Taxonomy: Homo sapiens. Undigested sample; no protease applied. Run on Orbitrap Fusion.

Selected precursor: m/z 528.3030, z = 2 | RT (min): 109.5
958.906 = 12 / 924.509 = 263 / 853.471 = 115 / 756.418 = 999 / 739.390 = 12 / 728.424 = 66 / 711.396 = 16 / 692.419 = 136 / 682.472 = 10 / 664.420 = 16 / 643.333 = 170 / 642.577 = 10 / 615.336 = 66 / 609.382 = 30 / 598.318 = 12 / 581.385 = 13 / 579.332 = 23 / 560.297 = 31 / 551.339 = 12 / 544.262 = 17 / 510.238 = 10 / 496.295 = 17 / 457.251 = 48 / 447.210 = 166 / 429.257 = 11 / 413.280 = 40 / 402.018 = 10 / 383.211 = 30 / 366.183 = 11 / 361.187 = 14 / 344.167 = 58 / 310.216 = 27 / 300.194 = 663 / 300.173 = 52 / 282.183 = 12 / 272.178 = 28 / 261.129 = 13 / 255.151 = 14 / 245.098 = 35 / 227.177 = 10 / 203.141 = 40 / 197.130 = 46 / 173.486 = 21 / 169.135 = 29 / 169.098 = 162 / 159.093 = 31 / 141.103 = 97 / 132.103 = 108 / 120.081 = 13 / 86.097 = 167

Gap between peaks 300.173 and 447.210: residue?
The peaks are 147.037 apart, matching methionine (M) with oxidation with residue mass 147.035.

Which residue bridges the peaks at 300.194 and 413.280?
Gap of 113.086 observed, consistent with residue mass 113.084 for leucine or isoleucine (L/I).

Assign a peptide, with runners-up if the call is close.
* WLM[+15.9949]PVIPAL (confidence 0.99)

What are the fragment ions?
86.097 = imm L/I | 132.103 = y1 | 141.103 = int. PA-CO | 159.093 = imm W | 169.098 = int. PA | 169.135 = int. PV-CO | 197.130 = int. PV | 203.141 = y2 | 245.098 = int. M[+15.9949]P | 261.129 = int. LM[+15.9949] | 272.178 = a2 | 282.183 = y3-H2O | 300.173 = b2 | 300.194 = y3 | 310.216 = int. PVI | 344.167 = int. M[+15.9949]PV | 383.211 = b3-CH4SO | 413.280 = y4 | 447.210 = b3 | 457.251 = int. LM[+15.9949]PV | 544.262 = b4 | 579.332 = b5-CH4SO | 615.336 = a5 | 643.333 = b5 | 692.419 = b6-CH4SO | 728.424 = a6 | 756.418 = b6 | 853.471 = b7 | 924.509 = b8

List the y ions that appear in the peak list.
y1, y2, y3 and y4.